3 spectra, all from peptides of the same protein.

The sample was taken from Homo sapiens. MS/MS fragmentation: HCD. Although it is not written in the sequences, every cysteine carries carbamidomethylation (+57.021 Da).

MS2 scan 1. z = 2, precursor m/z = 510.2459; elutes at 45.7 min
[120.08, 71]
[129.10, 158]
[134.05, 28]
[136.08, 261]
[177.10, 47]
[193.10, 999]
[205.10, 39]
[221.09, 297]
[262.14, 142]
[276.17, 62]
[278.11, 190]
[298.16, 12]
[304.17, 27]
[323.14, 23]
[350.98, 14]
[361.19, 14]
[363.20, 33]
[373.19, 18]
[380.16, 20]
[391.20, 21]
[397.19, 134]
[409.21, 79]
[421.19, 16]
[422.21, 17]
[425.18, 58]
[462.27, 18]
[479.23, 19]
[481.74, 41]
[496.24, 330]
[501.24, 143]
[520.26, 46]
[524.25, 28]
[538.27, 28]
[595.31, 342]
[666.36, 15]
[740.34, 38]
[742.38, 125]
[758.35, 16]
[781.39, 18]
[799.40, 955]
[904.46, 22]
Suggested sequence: GYGFVSFKD (prob. 0.99)
Identified fragments: immonium F (120.08), y1 (134.05), immonium Y (136.08), internal GF-CO (177.10), a2 (193.10), internal GF (205.10), b2 (221.09), y2 (262.14), internal FK (276.17), b3 (278.11), y5^2 (298.16), internal GFV (304.17), internal SFK (363.20), y3-H2O (391.20), a4 (397.19), y3 (409.21), b4 (425.18), internal VSFK (462.27), y8^2 (481.74), y4 (496.24), p-H2O^2 (501.24), b5 (524.25), y5 (595.31), b7-H2O (740.34), y6 (742.38), b7 (758.35), y7-H2O (781.39), y7 (799.40)

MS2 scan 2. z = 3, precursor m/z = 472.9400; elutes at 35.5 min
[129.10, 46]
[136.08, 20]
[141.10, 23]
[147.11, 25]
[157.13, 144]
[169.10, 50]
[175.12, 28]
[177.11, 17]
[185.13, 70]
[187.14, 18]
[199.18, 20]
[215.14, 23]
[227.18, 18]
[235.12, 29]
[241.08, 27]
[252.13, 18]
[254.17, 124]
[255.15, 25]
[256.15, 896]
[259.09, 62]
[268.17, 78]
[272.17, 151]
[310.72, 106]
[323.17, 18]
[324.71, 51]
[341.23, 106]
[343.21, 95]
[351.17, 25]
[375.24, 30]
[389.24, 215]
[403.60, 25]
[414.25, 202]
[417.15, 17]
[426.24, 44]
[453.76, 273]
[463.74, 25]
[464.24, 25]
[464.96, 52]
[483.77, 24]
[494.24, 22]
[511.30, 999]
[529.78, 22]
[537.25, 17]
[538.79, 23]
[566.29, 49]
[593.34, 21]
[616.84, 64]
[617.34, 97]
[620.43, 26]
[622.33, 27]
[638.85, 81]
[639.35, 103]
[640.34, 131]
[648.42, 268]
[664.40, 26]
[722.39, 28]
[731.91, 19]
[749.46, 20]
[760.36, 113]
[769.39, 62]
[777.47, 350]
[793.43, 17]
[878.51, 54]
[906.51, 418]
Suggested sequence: ALRPPLEEPAAPR (prob. 0.90)
Identified fragments: internal PA-CO (141.10), a2 (157.13), internal PA (169.10), y1 (175.12), b2 (185.13), internal EE-H2O (241.08), y2-NH3 (255.15), y5^2 (256.15), internal EE (259.09), b5^2 (268.17), y2 (272.17), b6^2 (324.71), b3 (341.23), y3 (343.21), b7^2 (389.24), y4 (414.25), b8^2 (453.76), y5 (511.30), y10-H2O^2 (529.78), y10^2 (538.79), internal PPLEE (566.29), y11^2 (616.84), y11^2 13C (617.34), a6 (620.43), y6-H2O (622.33), y6 (640.34), b6 (648.42), y7 (769.39), b7 (777.47), a8 (878.51), b8 (906.51)

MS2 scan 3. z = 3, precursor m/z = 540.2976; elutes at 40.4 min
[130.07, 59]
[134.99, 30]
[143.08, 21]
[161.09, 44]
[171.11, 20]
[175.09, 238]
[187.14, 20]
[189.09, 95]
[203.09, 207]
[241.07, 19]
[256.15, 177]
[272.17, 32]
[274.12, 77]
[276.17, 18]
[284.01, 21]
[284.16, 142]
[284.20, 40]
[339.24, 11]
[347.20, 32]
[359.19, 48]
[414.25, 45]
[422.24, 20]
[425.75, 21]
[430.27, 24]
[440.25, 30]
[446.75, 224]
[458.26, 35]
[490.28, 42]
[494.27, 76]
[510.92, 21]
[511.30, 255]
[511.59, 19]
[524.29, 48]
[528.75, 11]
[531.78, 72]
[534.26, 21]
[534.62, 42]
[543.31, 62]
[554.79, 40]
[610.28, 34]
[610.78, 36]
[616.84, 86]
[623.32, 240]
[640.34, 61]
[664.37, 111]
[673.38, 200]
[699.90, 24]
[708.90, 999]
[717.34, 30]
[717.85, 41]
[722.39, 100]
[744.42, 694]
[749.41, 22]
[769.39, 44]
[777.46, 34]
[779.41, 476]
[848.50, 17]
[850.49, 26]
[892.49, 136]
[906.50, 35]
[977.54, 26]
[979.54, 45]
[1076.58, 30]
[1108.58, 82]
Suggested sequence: MAALRPPLEEPAAPR (prob. 0.99)
Identified fragments: internal AA (143.08), a2 (175.09), b2 (203.09), y5^2 (256.15), y2 (272.17), b3 (274.12), y4 (414.25), b8^2 (425.75), b9^2 (490.28), y5-NH3 (494.27), y5 (511.30), p-NH3^3 (534.62), b5 (543.31), b10^2 (554.79), y11^2 (616.84), y6-NH3 (623.32), y6 (640.34), y12^2 (673.38), y13-H2O^2 (699.90), y13^2 (708.90), y14^2 (744.42), y7 (769.39), b8 (850.49), b9 (979.54), y10 (1076.58), b10 (1108.58)

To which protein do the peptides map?
RNA-binding protein 42 (RBM42, Q9BTD8).

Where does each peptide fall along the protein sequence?
MAALRPPLEEPAAPR (221-235), ALRPPLEEPAAPR (223-235), GYGFVSFKD (423-431).

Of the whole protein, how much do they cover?
24 of 480 residues (5%).